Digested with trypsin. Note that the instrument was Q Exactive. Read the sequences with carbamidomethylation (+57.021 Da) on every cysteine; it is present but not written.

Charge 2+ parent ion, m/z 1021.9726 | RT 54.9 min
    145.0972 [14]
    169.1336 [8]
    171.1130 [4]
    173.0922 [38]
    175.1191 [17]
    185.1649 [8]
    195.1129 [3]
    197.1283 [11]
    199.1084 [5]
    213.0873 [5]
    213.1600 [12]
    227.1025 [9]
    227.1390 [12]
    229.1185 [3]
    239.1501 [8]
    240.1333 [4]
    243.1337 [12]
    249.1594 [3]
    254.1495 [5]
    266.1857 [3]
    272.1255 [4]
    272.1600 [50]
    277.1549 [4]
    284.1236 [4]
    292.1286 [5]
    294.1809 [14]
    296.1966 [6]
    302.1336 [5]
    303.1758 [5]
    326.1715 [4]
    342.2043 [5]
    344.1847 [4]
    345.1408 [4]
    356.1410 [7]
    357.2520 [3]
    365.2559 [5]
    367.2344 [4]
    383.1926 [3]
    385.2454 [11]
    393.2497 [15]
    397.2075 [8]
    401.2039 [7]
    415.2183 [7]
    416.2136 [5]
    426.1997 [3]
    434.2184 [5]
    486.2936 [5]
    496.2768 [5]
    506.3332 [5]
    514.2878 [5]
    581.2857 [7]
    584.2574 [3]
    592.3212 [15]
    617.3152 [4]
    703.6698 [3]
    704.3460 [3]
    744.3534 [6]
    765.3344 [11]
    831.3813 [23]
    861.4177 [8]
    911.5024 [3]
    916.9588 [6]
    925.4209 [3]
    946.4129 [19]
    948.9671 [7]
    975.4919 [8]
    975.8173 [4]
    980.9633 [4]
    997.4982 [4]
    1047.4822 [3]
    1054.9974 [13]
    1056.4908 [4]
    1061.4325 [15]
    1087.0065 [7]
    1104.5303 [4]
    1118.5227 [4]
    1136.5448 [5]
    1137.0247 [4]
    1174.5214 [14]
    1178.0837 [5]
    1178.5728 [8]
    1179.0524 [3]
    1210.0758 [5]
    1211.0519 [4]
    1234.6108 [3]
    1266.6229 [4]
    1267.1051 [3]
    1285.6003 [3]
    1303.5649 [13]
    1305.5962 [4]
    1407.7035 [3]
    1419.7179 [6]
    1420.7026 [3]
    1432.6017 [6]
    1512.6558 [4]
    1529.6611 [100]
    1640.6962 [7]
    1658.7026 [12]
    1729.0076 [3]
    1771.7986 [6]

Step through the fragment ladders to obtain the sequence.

The neutral mass calculated from the precursor m/z 1021.9726 and charge 2+ is 2041.931 Da.

y ions in order from the C-terminus, measured from water plus a proton (19.018):
y1 175.1191: +156.1013 = R
y2 303.1758: +128.0567 = Q
y3 434.2184: +131.0426 = M
y4 581.2857: +147.0673 = F
y5 744.3534: +163.0677 = Y
y6 831.3813: +87.0279 = S
y7 946.4129: +115.0316 = D
y8 1061.4325: +115.0196 = D
y9 1174.5214: +113.0889 = L/I
y10 1303.5649: +129.0435 = E
y11 1432.6017: +129.0368 = E
y12 1529.6611: +97.0594 = P
y13 1658.7026: +129.0415 = E
y14 1771.7986: +113.0960 = L/I
Subtracting the last y ion from MH+: 271.14 = possibly D + R (order not shown)

Reading from the N-terminal end, the b series starts at a proton (1.007):
b2 173.0922: +172.0849 = possibly A + T (order not shown)
b3 272.1600: +99.0678 = V
b4 385.2454: +113.0854 = L/I
b5 514.2878: +129.0424 = E

Combined: {172.0849}VLEPEELDDSYFMQR. These steps give only the mass of each gap. L is written for L/I.

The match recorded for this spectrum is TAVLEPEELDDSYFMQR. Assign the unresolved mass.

The gap of 172.0849 is TA, calculated 172.085.
Its calculated mass is 2041.930 Da, and the precursor gives 2041.931.

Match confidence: 99%
Marked peaks:
1529.6611 → y12
272.1600 → b3
173.0922 → b2
831.3813 → y6
946.4129 → y7
175.1191 → y1
1061.4325 → y8
145.0972 → a2
1174.5214 → y9
1303.5649 → y10
243.1337 → internal LE
1658.7026 → y13
213.1600 → internal VL
385.2454 → b4
765.3344 → y12++
227.1025 → internal EP
185.1649 → internal VL-CO
581.2857 → y4
1640.6962 → y13-H2O
1771.7986 → y14
1432.6017 → y11
744.3534 → y5
254.1495 → b3-H2O
434.2184 → y3
199.1084 → internal EP-CO
514.2878 → b5
496.2768 → b5-H2O
342.2043 → internal VLE
303.1758 → y2
486.2936 → a5
171.1130 → internal AV
367.2344 → b4-H2O
357.2520 → a4
584.2574 → internal PEELD
229.1185 → internal LD